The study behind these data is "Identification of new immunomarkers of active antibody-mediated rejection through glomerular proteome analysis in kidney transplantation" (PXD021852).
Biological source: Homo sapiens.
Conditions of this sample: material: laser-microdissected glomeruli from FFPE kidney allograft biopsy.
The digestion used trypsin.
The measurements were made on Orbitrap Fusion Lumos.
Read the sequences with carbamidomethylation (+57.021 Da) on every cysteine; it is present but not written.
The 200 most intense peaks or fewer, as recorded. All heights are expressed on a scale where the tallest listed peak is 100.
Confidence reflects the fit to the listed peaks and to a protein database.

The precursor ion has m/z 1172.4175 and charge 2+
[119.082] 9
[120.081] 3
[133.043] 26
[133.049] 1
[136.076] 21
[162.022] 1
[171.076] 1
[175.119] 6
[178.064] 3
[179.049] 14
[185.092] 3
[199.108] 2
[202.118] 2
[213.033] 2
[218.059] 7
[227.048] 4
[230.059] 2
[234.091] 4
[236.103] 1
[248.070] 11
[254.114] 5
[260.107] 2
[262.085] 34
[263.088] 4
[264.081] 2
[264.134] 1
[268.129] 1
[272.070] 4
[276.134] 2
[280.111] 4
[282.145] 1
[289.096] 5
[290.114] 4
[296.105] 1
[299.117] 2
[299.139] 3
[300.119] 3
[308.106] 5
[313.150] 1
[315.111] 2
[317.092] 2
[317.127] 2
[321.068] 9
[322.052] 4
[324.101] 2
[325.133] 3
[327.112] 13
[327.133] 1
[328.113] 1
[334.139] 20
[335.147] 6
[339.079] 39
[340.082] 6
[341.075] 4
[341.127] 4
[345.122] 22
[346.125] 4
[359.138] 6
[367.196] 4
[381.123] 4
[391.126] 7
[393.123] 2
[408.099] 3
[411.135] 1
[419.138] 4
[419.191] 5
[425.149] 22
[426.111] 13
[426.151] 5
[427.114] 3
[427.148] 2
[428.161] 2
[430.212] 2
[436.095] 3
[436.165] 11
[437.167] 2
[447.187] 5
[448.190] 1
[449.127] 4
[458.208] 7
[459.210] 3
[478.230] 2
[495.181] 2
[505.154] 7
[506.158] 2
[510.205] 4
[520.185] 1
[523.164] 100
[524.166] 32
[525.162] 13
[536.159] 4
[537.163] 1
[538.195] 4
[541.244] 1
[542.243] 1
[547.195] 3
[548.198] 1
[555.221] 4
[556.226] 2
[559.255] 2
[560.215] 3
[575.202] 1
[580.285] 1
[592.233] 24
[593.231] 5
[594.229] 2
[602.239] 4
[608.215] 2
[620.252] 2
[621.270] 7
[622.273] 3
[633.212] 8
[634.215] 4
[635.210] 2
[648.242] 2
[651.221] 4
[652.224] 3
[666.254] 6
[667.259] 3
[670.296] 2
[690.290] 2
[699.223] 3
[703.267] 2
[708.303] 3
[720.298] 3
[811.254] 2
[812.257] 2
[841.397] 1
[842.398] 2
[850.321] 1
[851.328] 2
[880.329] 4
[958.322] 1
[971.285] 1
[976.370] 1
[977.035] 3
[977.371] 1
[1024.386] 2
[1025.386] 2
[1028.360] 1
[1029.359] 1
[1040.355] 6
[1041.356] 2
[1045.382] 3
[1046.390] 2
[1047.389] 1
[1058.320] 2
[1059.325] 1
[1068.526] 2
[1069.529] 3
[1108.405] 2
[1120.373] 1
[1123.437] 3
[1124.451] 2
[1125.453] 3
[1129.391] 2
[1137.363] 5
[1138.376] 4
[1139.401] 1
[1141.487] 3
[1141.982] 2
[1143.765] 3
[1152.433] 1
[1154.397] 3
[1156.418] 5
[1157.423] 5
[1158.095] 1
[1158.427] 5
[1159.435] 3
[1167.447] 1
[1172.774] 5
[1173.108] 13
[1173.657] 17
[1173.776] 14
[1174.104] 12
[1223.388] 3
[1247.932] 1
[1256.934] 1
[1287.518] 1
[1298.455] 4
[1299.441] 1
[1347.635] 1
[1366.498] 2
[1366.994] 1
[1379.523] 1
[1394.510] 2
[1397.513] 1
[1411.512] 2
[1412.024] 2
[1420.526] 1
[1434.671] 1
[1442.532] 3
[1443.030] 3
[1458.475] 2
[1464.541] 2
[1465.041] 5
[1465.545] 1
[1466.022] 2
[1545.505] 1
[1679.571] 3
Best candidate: [+27.9949]-TTCFQPTCVYSCCQPSCC
Confidence: 70%
Could also be: T[+27.9949]TCFQPTCVYSCCQPSCC, probability 5%; TT[+27.9949]CFQPTCVYSCCQPSCC, probability 5%; something else, probability 20%
These differ only in where the modification sits.
Species: Homo sapiens
Observed mass: 2342.820 Da
Fragment ions for the leading candidate: 120.081 F immonium, 133.043 C(cam) immonium, 136.076 Y immonium, 179.049 y(1), 313.150 QPS internal, 321.068 y(2)-H2O, 327.112 PSC-H2O internal, 328.113 PSC-H2O internal 13C, 339.079 y(2), 340.082 y(2) 13C, 341.127 PTC-H2O internal, 345.122 PSC internal, 346.125 PSC internal 13C, 359.138 PTC internal, 391.126 b(3), 393.123 YSC-H2O internal, 408.099 y(3)-H2O, 411.135 YSC internal, 426.111 y(3), 427.114 y(3) 13C, 436.165 CFQ internal, 437.167 CFQ internal 13C, 449.127 CCQ internal, 458.208 PTCV internal, 459.210 PTCV internal 13C, 505.154 y(4)-H2O, 506.158 y(4)-H2O 13C, 510.205 a(4), 520.185 b(4)-H2O, 523.164 y(4), 524.166 y(4) 13C, 536.159 SCCQ internal, 537.163 SCCQ internal 13C, 538.195 b(4), 621.270 PTCVY internal, 622.273 PTCVY internal 13C, 633.212 y(5)-H2O, 634.215 y(5)-H2O 13C, 648.242 b(5)-H2O, 651.221 y(5), 652.224 y(5) 13C, 666.254 b(5), 667.259 b(5) 13C, 708.303 PTCVYS internal, 811.254 y(6), 971.285 y(7), 1024.386 b(8), 1025.386 b(8) 13C, 1058.320 y(8), 1059.325 y(8) 13C